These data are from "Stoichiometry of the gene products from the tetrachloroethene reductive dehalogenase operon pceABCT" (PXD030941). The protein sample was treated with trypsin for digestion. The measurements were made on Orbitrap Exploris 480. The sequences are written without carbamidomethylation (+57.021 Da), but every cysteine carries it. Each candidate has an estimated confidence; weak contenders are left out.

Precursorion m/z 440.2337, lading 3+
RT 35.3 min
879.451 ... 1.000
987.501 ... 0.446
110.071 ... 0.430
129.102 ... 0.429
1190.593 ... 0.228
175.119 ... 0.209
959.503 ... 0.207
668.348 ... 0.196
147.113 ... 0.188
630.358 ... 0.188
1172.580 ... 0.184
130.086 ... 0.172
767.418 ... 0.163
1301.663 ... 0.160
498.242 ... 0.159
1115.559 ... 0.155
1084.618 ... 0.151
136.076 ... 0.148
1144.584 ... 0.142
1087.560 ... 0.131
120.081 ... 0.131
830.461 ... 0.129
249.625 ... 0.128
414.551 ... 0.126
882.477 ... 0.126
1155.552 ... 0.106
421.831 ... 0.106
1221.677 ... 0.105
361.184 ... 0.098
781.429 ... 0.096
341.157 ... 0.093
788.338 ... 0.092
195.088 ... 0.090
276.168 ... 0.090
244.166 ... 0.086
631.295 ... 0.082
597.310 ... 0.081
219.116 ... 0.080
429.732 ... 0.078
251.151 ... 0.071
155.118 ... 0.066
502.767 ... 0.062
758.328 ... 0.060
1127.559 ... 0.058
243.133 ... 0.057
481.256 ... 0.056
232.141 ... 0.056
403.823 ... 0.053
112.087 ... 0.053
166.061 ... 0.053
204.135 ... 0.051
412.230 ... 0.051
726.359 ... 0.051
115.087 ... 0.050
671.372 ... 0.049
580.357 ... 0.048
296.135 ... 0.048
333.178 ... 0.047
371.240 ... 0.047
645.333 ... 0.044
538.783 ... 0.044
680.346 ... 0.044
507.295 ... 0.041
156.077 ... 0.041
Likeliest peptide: RGDRYPLEQGK [50%]; RGDRYPIEQGK [50%]
Neutral mass: 1317.679 Da
Identified fragments under the best match:
mz,ion
987.50,b8+
129.10,y1-H2O+
959.50,a8+
147.11,y1+
1172.58,b10+
130.09,y1-NH3+
1115.56,b9+
136.08,imm(Y)
1144.58,y10-H2O+
1087.56,y9-H2O+
1155.55,b10-NH3+
631.30,b5-NH3+
429.73,b7++
243.13,b4++
112.09,imm(R-NH3)
204.14,y2+
671.37,y6+
156.08,b3-H2O++